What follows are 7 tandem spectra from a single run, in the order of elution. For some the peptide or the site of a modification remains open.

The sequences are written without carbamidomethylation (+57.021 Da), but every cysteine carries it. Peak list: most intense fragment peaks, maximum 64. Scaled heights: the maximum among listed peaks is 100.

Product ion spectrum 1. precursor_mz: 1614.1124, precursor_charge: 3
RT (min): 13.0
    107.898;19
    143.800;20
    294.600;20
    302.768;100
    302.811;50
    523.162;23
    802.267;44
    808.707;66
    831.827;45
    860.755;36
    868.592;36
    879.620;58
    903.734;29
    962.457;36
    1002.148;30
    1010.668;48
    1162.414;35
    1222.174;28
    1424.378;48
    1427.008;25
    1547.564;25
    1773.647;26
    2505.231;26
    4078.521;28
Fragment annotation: no ion series assigned
Best candidate: unidentified

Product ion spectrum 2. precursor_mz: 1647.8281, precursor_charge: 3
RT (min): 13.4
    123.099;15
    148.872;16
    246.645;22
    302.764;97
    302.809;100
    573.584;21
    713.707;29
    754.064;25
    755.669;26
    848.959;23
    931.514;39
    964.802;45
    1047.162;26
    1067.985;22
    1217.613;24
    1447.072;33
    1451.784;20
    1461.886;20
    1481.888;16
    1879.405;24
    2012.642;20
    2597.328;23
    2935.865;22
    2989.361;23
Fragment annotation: no ion series assigned
Best candidate: no peptide assigned

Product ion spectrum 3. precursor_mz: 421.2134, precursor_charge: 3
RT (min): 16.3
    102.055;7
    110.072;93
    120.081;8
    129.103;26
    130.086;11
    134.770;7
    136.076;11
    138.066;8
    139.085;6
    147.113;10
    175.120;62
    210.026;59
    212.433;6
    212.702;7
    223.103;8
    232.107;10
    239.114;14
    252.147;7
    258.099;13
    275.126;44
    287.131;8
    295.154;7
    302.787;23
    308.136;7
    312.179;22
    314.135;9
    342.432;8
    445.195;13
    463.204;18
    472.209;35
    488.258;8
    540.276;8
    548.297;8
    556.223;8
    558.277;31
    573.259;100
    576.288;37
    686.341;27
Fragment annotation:
175.120: y1 +R
312.179: y2 +H
472.209: y3 +C
573.259: y4 +T
287.131: y4 2+
686.341: y5 +I
275.126: b2 +HH
138.066: b2 2+
463.204: b4 +TS
232.107: b4 2+
576.288: b5 +L
295.154: y2-NH3
556.223: y4-NH3
445.195: b4-H2O
223.103: b4-H2O 2+
558.277: b5-H2O
548.297: a5
239.114: int HT
110.072: H immonium
Best candidate: HHTSLITCHR (confidence 0.99)

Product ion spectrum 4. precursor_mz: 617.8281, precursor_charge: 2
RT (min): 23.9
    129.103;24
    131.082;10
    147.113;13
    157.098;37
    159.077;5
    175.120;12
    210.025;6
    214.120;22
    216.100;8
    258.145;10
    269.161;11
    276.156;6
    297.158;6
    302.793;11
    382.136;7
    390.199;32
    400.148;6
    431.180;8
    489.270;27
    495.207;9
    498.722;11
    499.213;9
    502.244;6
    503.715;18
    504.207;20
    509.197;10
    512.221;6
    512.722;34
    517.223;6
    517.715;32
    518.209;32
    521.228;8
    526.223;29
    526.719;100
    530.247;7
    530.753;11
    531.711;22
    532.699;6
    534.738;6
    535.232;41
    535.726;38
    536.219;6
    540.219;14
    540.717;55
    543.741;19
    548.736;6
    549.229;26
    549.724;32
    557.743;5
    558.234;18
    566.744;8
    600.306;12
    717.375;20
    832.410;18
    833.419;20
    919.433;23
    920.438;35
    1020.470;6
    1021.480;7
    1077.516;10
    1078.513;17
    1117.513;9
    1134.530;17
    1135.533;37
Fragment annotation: no ion series assigned
Best candidate: unknown
Part of the spectrum fits: VGGTSDVEVNEK (2+), giving y1 147.113, b2 157.098, b3 214.120, y2 276.156, y3 390.199, y4 489.270, b6 517.223, y6 717.375, y7 832.410, y8 919.433, y11 1134.530

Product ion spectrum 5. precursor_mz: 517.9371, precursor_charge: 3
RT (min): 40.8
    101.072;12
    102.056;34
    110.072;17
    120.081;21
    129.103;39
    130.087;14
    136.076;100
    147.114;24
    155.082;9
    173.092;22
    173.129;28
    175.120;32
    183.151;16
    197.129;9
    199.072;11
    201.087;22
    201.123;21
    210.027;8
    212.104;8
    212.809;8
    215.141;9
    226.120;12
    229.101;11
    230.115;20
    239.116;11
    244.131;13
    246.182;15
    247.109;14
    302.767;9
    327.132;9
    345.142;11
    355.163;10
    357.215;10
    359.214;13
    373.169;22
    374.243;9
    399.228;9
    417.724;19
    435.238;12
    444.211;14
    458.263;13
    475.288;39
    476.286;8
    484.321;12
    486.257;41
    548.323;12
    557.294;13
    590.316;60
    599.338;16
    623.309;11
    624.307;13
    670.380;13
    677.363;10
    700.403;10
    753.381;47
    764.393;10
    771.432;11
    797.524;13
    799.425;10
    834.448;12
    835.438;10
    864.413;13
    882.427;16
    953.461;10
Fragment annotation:
147.114: y1 +K
246.182: y2 +V
374.243: y3 +Q
475.288: y4 +T
590.316: y5 +D
753.381: y6 +Y
882.427: y7 +E
953.461: y8 +A
244.131: b2 +DK
373.169: b3 +E
486.257: b4 +I
599.338: b5 +I
670.380: b6 +A
799.425: b7 +E
129.103: y1-H2O
130.087: y1-NH3
357.215: y3-NH3
458.263: y4-NH3
864.413: y7-H2O
226.120: b2-H2O
355.163: b3-H2O
771.432: a7
173.092: int AE-CO
201.087: int AE
212.104: int TQ-H2O
230.115: int TQ
327.132: int DTQ-H2O
345.142: int DTQ
444.211: int DTQV
101.072: Q immonium
102.056: E immonium
136.076: Y immonium
Best candidate: DKEIIAEYDTQVK (confidence 0.99)

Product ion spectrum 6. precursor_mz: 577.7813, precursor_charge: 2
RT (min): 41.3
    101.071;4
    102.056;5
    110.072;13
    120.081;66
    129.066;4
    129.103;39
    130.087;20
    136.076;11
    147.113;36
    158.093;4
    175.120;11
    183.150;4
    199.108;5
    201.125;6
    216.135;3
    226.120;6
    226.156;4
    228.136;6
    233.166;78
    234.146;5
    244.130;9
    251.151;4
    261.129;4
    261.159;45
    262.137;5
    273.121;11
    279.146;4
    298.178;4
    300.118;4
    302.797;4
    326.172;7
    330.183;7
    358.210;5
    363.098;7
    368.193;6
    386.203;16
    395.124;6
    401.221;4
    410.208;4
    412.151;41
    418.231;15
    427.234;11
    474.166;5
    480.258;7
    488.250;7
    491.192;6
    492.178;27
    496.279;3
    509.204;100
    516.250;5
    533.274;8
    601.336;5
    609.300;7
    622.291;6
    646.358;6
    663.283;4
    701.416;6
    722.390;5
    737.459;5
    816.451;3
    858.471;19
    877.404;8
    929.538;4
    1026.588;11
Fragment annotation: no ion series assigned
Best candidate: not identified

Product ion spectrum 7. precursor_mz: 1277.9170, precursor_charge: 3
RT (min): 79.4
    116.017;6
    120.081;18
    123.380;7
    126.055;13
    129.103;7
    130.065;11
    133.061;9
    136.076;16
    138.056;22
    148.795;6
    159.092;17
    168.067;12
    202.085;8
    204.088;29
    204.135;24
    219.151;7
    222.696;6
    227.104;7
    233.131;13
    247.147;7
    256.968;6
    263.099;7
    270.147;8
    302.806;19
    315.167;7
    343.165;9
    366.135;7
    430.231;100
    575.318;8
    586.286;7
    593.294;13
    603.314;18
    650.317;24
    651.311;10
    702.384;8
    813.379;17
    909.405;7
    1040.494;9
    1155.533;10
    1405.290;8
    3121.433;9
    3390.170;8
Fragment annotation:
204.135: y2 +GK
430.231: y4 +PE
593.294: y5 +Y
650.317: y6 +G
813.379: y7 +Y
1155.533: y10 +DNL
247.147: b2 +FV
603.314: b5 +ENI
702.384: b6 +V
129.103: y1-H2O
315.167: y3-H2O
586.286: b5-NH3
219.151: a2
575.318: a5
202.085: int SN
227.104: int PE
120.081: F immonium
136.076: Y immonium
Best candidate: FVENIVDSDDGVSASDFDFAVSNFVDNLYGYPEGK (confidence 0.90)

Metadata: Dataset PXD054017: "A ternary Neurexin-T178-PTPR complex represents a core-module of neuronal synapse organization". Species listed for the study: Mus musculus and Rattus norvegicus. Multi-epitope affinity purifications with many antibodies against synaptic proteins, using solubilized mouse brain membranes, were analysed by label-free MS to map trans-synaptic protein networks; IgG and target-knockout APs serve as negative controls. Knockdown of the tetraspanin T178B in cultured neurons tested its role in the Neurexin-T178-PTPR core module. Peptides were generated by digestion with trypsin. MS2 fragmentation method: HCD.